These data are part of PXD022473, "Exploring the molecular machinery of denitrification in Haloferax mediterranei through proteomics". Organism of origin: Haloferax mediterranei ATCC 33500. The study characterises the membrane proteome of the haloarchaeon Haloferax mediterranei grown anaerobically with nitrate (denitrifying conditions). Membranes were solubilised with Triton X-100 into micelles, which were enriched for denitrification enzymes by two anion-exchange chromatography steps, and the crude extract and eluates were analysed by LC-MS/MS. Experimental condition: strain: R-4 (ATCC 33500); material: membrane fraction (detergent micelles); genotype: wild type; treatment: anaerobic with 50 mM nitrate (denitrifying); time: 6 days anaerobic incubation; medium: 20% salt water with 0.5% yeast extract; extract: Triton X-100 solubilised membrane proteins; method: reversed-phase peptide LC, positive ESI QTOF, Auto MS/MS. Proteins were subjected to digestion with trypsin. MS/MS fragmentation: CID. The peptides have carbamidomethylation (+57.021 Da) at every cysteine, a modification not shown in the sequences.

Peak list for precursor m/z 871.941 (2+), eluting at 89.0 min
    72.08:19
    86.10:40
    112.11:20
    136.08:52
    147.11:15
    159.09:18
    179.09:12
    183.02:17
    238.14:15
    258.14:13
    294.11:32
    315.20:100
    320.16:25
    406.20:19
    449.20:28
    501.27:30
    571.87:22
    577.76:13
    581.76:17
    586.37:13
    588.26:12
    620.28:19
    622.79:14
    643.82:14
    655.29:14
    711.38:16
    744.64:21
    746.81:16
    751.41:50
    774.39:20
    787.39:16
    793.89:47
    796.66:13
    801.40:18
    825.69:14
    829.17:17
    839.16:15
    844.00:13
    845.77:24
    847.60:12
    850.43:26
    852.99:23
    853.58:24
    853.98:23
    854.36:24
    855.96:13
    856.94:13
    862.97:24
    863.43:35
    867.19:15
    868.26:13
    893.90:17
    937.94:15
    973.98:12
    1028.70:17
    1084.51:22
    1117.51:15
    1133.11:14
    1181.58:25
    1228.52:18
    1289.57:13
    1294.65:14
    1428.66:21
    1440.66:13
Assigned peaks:
| m/z | ion |
|---|---|
| 147.11 | y1 +K |
| 315.20 | y3 +PA |
| 501.27 | y5 +AD |
| 751.41 | y7 +HL |
| 1181.58 | y11 |
| 1294.65 | y12 +L |
| 793.89 | y14++ +YE |
| 320.16 | b2 +[Carbamyl]-LY |
| 449.20 | b3 +E |
| 1428.66 | b12 |
| 863.43 | p-NH3++ |
| 86.10 | L/I immonium |
| 136.08 | Y immonium |
Likeliest peptide: [Carbamyl]-LYELDSDIHLADPAK (85%)
Modifications: carbamylation on the N-terminus
Monoisotopic mass: 1741.8523 Da
Cleavages seen: 8 of 14
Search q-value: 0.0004
Measured neutral mass: 1741.867 Da